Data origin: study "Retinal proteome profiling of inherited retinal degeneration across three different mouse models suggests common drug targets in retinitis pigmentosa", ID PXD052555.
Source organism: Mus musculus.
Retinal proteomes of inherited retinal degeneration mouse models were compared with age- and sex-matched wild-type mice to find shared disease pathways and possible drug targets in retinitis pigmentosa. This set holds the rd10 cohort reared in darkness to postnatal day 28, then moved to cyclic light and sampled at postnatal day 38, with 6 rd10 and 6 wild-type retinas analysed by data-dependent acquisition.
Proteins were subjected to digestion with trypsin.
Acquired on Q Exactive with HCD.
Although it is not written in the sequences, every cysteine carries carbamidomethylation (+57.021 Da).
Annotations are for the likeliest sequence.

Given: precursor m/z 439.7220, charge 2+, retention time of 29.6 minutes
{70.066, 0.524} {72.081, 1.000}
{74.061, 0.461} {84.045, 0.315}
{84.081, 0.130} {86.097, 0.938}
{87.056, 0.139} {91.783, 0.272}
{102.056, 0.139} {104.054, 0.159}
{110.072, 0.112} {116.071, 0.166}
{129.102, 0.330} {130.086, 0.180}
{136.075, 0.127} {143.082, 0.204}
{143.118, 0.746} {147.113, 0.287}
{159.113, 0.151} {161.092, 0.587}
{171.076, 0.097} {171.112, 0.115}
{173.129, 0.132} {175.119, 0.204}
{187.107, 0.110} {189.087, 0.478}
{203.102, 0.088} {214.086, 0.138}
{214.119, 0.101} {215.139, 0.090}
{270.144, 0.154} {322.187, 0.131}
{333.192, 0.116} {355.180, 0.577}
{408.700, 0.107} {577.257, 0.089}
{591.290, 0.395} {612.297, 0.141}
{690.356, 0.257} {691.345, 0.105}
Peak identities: 147.113: y1 +K; 333.192: y2 +W; 591.290: y5 +SGN; 690.356: y6 +V; 189.087: b2 +TS; 129.102: y1-H2O; 130.086: y1-NH3; 171.076: b2-H2O; 270.144: b3-H2O; 74.061: a1; 161.092: a2; 72.081: immonium V; 84.081: immonium K-NH3; 87.056: immonium N
Suggested sequence: TSVSGNWK
Reliability: 99%
Modified residues: none | Explained intensity: 44% | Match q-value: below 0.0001 | Observed mass: 877.429 Da | Residues whose order the peaks leave open: T1-S2, S4-N6